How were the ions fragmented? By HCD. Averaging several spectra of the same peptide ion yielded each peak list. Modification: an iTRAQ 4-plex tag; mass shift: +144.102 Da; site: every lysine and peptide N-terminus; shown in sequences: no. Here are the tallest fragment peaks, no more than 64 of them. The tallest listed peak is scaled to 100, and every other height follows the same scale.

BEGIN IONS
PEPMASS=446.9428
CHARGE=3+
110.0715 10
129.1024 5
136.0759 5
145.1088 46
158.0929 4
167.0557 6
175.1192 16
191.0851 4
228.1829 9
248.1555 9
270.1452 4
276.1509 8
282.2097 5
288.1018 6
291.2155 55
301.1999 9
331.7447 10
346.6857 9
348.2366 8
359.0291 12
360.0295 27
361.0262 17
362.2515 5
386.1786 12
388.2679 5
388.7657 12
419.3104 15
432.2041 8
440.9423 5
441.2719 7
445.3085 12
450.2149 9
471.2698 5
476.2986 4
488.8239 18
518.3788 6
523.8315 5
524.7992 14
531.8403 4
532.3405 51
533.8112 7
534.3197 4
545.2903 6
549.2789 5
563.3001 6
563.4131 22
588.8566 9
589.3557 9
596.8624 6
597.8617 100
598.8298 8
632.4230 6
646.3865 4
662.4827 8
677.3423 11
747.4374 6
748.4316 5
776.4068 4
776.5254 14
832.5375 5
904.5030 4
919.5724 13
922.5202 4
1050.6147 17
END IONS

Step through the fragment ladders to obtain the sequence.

The neutral mass calculated from the precursor m/z 446.9428 and charge 3+ is 1337.807 Da.

y ions in order from the C-terminus, measured from water plus a proton (19.018):
y1 291.2155: +272.1977 = K(+144.10)
y2 563.4131: +272.1976 = K(+144.10)
y3 662.4827: +99.0696 = V
y4 776.5254: +114.0427 = N
From the end of the y ladder to the whole peptide (MH+): 562.29 = unidentified residues

b series read N-terminus first; origin at a proton (1.007):
b1 276.1509: +275.1436 = M with the terminal +144.10
b3 450.2149: +174.0640 = maybe A + C, or S + S; order not shown
b4 563.3001: +113.0852 = L/I
b5 677.3423: +114.0422 = N
b6 776.4068: +99.0645 = V
From the last b ion to the whole peptide (MH+ - H2O): 544.40 = a mass that would fit K(+144.10) + K(+144.10)

Partial sequence: M{174.0640}LNVKK. Read L as L or I.

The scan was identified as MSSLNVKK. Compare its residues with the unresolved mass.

174.0640 Da is SS, whose residues add up to 174.064.
Peptide mass: 1337.807 Da (calculated).

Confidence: 99%
Peak identities: 291.22 = y1, 563.41 = y2, 282.21 = y2^2+, 662.48 = y3, 331.74 = y3^2+, 776.53 = y4, 388.77 = y4^2+, 445.31 = y5^2+, 488.82 = y6^2+, 532.34 = y7^2+, 276.15 = b1, 450.21 = b3, 563.30 = b4, 677.34 = b5, 776.41 = b6, 523.83 = y7-NH3^2+, 432.20 = b3-H2O, 545.29 = b4-H2O, 248.16 = a1, 440.94 = prec-H2O^3+, 441.27 = prec-NH3^3+, 145.11 = whole tag